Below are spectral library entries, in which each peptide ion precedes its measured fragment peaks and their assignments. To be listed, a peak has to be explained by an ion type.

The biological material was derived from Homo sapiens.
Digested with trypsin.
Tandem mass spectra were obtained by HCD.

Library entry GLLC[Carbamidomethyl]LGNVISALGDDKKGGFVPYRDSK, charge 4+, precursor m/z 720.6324
• 120.081 → 41 <immonium F>
• 133.043 → 24 <immonium C(cam)>
• 143.118 → 91 <a2>
• 171.112 → 53 <b2>
• 172.071 → 20 <int GN>
• 234.144 → 19 <y2>
• 246.126 → 59 <int LC[Carbamidomethyl]-28>
• 271.139 → 28 <int GNV>
• 274.121 → 52 <int LC[Carbamidomethyl]>
• 284.196 → 32 <b3>
• 331.141 → 25 <int C[Carbamidomethyl]LG>
• 444.226 → 18 <b4>
• 765.388 → 56 <y6>
• 775.070 → 40 <y22^3>
• 812.763 → 19 <y23^3>
• 813.101 → 39 <y23^3 iso1>
• 834.920 → 39 <y15^2>
• 835.421 → 45 <y15^2 iso1>
• 864.461 → 23 <y7>
• 866.108 → 34 <y24^3>
• 926.978 → 27 <y17^2>
• 970.494 → 100 <y18^2>
• 1027.037 → 67 <y19^2>
• 1027.538 → 99 <y19^2 iso1>
• 1125.561 → 19 <y10>
• 1162.105 → 34 <y22^2>
Match probability: 0.99

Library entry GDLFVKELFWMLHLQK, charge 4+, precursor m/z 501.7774
• 110.072 → 17 <immonium H>
• 120.082 → 100 <immonium F>
• 129.103 → 65 <y1-18>
• 130.087 → 13 <y1-17>
• 145.062 → 12 <a2>
• 147.114 → 14 <y1>
• 159.093 → 60 <immonium W>
• 173.057 → 18 <b2>
• 233.166 → 30 <int LF-28>
• 251.152 → 35 <int LH>
• 257.162 → 11 <y2-18>
• 258.146 → 25 <a3>
• 261.162 → 14 <int LF>
• 275.173 → 13 <y2>
• 286.141 → 13 <b3>
• 306.162 → 11 <int FW-28>
• 334.157 → 15 <int FW>
• 364.236 → 17 <int LHL>
• 382.193 → 20 <int MLH>
• 388.257 → 25 <y3>
• 495.277 → 12 <int MLHL>
• 504.286 → 9 <int FVKE>
• 518.302 → 10 <int KELF>
• 525.318 → 35 <y4>
• 638.403 → 38 <y5>
• 769.443 → 44 <y6>
• 955.525 → 20 <y7>
Match probability: 0.99